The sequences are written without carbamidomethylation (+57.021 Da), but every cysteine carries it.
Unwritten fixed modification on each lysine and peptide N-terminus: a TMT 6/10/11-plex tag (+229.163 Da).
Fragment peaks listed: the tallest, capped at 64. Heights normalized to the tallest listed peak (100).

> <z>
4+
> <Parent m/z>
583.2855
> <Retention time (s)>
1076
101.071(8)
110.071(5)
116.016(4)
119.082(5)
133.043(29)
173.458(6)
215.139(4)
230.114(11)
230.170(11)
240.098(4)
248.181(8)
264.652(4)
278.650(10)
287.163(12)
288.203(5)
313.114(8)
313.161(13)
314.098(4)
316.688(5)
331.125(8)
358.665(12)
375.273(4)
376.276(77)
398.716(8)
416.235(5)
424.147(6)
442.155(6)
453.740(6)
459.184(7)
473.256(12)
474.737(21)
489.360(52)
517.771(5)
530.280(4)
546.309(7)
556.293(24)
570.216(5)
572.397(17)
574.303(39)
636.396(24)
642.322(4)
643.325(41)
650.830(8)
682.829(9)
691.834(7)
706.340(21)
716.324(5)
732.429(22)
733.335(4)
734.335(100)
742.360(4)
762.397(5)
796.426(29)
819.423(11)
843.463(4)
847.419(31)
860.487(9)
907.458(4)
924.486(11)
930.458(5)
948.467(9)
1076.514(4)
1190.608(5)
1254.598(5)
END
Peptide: GEGTCITQN(+0.98)SQQCM(+15.99)LK (confidence 0.85) / GEGTCITQNSQ(+0.98)QCM(+15.99)LK (confidence 0.10)
The site of the modification is ambiguous.
Modifications: deamidation on N9 and oxidation on M14 | Formula: C88[13C]8H162N24[15N]2O34S3 | Monoisotopic mass: 2329.1118 Da | Precursor error: +0.5 ppm | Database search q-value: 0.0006 | Organism: Homo sapiens | Precursor neutral mass: 2329.113 Da
Assigned peaks for the first candidate: {"101.071": "immonium Q", "133.043": "immonium C(cam)", "215.139": "internal IT", "230.114": "internal TQ", "230.170": "tag ion", "313.114": "internal QN(+0.98)S-H2O", "331.125": "internal QN(+0.98)S", "376.276": "y1", "398.716": "y4++", "416.235": "b2", "459.184": "internal QN(+0.98)SQ", "473.256": "b3", "489.360": "y2", "546.309": "a4", "556.293": "b4-H2O", "572.397": "y3-CH4SO", "574.303": "b4", "636.396": "y3", "682.829": "y9-H2O++", "691.834": "y9++", "706.340": "a5", "716.324": "b5-H2O", "732.429": "y4-CH4SO", "734.335": "b5", "742.360": "y10++", "796.426": "y4", "819.423": "a6", "847.419": "b6", "860.487": "y5-CH4SO", "907.458": "y5-NH3", "924.486": "y5", "930.458": "b7-H2O", "948.467": "b7", "1190.608": "y8-CH4SO", "1254.598": "y8"}

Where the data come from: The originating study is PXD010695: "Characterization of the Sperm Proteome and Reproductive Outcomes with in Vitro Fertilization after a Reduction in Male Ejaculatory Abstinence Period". Sample origin: Homo sapiens. Conditions of this sample: material: sperm from semen; clinical group: normal. Cleavage enzyme: trypsin. Fragmentation: HCD; instrument: Orbitrap Fusion.